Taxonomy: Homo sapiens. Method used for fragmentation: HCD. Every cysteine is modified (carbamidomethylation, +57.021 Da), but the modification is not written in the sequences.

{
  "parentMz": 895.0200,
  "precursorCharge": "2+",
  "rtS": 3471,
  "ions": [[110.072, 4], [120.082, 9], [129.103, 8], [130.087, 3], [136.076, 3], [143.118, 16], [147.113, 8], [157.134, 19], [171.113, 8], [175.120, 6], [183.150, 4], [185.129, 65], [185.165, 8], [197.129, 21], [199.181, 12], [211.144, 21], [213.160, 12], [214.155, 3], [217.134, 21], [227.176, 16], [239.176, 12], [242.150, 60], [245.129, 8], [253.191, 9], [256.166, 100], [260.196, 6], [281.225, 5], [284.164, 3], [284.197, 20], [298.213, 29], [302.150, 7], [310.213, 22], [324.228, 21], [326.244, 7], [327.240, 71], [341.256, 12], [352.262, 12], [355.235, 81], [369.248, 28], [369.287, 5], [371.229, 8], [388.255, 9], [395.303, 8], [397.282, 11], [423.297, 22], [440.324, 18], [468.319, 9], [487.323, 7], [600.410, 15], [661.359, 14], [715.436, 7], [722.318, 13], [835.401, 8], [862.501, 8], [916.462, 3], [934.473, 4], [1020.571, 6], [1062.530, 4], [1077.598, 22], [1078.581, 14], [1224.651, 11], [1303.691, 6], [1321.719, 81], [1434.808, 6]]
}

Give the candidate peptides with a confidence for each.
LAAVLPFGGTFDLVQLK (very strong, 99%)

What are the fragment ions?
256.166 [b3], 1321.719 [y12], 355.235 [b4], 327.240 [a4], 185.129 [b2], 242.150 [internal QL], 310.213 [internal VLP], 1077.598 [y10], 211.144 [internal LP], 217.134 [internal PF-CO], 284.197 [internal AVL], 157.134 [a2], 440.324 [a5], 143.118 [internal AV-CO], 600.410 [y5], 661.359 [y12 2+], 213.160 [internal VL], 1224.651 [y11], 468.319 [b5], 120.082 [imm(F)], 388.255 [y3], 371.229 [y3-NH3], 147.113 [y1], 862.501 [y7], 129.103 [y1-H2O], 245.129 [internal PF], 171.113 [internal AV], 185.165 [internal VL-CO], 715.436 [y6], 302.150 [internal PFG], 487.323 [y4], 1020.571 [y9], 1434.808 [y13], 260.196 [y2], 1303.691 [y12-H2O], 183.150 [internal LP-CO], 214.155 [internal QL-CO], 130.087 [y1-NH3]

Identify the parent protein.
5'-nucleotidase (NT5E, P21589), residues 411 to 427.

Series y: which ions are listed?
y1, y2, y3, y4, y5, y6, y7, y9, y10, y11, y12 and y13.